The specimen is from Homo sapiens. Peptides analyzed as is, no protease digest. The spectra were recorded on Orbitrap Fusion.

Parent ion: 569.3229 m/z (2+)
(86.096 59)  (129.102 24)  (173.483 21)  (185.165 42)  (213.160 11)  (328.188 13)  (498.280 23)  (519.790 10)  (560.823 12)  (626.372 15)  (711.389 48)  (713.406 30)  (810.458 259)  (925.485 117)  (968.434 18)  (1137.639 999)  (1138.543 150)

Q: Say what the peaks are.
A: y4 498.280; y5 +K 626.372; y6 +S 713.406; y7 +P 810.458; y8 +D 925.485; b2 +IV 213.160; b3 +D 328.188; a2 185.165; parent 1137.639; Imm-L/I 86.096

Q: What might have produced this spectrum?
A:
#1 IVDPSKSHRV, probability 99%

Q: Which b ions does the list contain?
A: b2 and b3.

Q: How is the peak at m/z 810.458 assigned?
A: m/z 810.458 corresponds to y7, i.e. the last 7 residues (PSKSHRV), charge 1+.

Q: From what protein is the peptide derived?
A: Plectin (PLEC, Q15149), residues 3280 to 3289.

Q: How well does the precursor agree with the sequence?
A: Calc. m/z 569.3224, error +0.9 ppm.